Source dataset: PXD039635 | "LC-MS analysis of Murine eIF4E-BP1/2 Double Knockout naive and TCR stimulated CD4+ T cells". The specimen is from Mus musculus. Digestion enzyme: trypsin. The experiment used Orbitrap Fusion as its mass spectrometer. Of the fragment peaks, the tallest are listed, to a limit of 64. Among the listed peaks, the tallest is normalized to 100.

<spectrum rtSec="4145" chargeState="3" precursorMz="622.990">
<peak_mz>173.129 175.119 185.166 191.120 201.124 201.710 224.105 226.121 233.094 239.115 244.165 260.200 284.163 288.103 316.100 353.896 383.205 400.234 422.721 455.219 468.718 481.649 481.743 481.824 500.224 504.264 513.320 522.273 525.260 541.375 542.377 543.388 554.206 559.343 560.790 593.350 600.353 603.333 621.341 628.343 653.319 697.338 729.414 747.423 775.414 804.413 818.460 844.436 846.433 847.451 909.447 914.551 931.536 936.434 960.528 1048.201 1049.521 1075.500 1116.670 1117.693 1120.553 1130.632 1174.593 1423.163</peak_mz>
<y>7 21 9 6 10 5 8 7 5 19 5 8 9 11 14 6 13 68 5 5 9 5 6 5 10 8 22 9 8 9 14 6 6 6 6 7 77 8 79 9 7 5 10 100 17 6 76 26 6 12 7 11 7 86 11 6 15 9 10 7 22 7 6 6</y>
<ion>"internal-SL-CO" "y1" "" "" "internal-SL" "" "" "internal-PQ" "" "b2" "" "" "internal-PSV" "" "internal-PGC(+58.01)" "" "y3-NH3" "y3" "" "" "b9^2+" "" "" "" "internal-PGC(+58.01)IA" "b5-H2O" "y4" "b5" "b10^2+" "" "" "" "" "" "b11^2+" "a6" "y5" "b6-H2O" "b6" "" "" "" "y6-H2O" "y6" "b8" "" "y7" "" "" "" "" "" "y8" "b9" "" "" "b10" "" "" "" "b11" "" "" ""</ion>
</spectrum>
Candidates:
- THPSVVPGC(+58.01)IAFSLPQR | 0.99
Mods: carboxymethylation on C9 | Share of listed intensity explained: 72% | Cleavages seen: 11 of 16 | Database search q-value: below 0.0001 | Protein: Vesicle-fusing ATPase (Nsf, P46460) | Position in protein: 51-67 | Protein's organism: Mus musculus | Stretches of unproven order: T1-H2, P3-V5, P7-G8, P15-Q16